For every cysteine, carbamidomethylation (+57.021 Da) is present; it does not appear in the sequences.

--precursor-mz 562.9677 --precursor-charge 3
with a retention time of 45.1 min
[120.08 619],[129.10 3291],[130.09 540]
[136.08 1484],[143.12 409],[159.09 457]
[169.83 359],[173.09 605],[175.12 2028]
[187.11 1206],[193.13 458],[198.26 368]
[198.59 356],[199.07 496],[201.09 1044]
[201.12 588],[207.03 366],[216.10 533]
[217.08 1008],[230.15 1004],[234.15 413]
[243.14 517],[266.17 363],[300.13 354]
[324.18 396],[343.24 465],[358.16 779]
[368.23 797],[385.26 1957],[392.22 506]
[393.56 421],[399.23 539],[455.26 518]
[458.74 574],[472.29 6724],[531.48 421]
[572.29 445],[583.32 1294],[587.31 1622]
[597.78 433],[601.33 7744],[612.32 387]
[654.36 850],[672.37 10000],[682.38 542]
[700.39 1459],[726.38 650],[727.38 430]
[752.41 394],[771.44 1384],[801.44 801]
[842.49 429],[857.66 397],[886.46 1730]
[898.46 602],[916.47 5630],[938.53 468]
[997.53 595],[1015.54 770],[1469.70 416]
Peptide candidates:
1. TKIEDLTDVAESPLR - very high, 98%
Modifications: none
Chemical formula: C72H123N19O27
Share of listed intensity explained: 75%
Bond coverage: 11 of 14
Neutral mass: 1685.881 Da
Order not fixed by the main ion series: T1-K2, E4-D5, P13-L14
What each peak is: 175.12 -> y1, 385.26 -> y3, 193.13 -> y3²⁺, 472.29 -> y4, 601.33 -> y5, 672.37 -> y6, 771.44 -> y7, 886.46 -> y8, 230.15 -> b2, 343.24 -> b3, 587.31 -> b5, 700.39 -> b6, 801.44 -> b7, 916.47 -> b8, 458.74 -> b8²⁺, 1015.54 -> b9, 368.23 -> y3-NH3, 455.26 -> y4-NH3, 583.32 -> y5-H2O, 654.36 -> y6-H2O, 682.38 -> b6-H2O, 392.22 -> b7-H2O²⁺, 898.46 -> b8-H2O, 997.53 -> b9-H2O, 173.09 -> int(AE-CO), 199.07 -> int(TD-H2O), 201.09 -> int(AE), 217.08 -> int(TD), 243.14 -> int(IE), 358.16 -> int(IED)

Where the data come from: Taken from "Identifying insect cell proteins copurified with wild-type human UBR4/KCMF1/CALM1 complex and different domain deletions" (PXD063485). The sample analysed here came from Trichoplusia ni. Recorded for this sample: strain: High Five cells; material: purified recombinant human UBR4/KCMF1/CALM1 complex with copurified insect proteins; extract: HisTrap affinity and size-exclusion purification. Digestion was done with trypsin. Spectra were recorded on Orbitrap Exploris 480 using HCD fragmentation.